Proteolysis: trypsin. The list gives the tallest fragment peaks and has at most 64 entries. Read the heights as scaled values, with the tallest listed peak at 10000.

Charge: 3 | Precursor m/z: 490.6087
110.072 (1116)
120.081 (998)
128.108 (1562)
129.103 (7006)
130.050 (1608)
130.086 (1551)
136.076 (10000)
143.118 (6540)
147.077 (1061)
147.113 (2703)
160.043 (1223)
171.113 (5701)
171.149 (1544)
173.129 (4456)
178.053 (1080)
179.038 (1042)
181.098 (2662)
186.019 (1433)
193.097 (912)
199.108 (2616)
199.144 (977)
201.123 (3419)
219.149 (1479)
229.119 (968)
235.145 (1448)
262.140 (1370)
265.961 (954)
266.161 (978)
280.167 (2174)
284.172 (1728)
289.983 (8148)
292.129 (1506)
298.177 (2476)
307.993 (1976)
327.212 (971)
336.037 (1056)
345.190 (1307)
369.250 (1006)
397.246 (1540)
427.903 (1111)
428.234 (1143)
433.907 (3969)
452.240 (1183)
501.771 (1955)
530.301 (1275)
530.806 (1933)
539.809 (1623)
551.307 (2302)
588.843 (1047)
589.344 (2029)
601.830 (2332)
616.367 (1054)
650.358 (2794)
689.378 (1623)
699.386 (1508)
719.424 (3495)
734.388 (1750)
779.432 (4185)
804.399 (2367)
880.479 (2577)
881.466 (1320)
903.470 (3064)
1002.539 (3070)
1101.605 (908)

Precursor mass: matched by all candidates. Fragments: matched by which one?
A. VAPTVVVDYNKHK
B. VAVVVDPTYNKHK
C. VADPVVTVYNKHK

The answer is A. The counts of b and y ions that match are 14 for A, 7 for B and 6 for C.

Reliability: near certain, 99%
Assignments:
110.072: immonium H
129.103: y1-H2O
130.086: y1-NH3
136.076: immonium Y
143.118: a2
147.113: y1
171.113: b2
266.161: y2-H2O
280.167: int. PTV-H2O
284.172: y2
298.177: int. PTV
345.190: y5++
397.246: int. PTVV
433.907: y11+++
452.240: y7++
501.771: y8++
551.307: y9++
601.830: y10++
650.358: y11++
689.378: y5
804.399: y6
903.470: y7
1002.539: y8
1101.605: y9